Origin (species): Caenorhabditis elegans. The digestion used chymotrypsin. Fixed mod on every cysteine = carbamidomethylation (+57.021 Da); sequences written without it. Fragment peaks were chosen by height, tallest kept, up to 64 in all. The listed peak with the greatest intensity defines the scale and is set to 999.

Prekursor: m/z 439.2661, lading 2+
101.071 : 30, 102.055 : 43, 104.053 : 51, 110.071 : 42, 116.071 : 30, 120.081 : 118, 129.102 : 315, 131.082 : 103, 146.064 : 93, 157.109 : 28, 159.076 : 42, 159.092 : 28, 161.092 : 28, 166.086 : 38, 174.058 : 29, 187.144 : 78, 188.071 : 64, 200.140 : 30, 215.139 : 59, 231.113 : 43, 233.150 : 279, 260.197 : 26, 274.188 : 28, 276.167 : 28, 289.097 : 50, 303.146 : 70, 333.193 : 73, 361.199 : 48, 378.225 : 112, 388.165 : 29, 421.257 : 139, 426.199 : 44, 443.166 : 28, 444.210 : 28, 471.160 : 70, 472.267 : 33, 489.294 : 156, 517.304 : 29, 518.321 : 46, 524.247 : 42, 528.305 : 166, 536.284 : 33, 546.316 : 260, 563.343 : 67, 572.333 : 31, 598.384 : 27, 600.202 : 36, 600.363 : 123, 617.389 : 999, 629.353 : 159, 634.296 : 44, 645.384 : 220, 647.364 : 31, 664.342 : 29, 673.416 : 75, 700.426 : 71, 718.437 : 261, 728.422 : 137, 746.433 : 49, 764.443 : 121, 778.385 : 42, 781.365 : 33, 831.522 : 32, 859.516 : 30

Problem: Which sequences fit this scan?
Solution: RFGKGVTL 0.99

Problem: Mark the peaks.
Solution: F immonium (120.081), y2-H2O (215.139), y2 (233.150), internal FGK (333.193), b3 (361.199), b4-NH3 (472.267), b4 (489.294), a5 (518.321), b5-H2O (528.305), b5 (546.316), a6 (617.389), b6 (645.384), a7 (718.437), b7-H2O (728.422), b7 (746.433)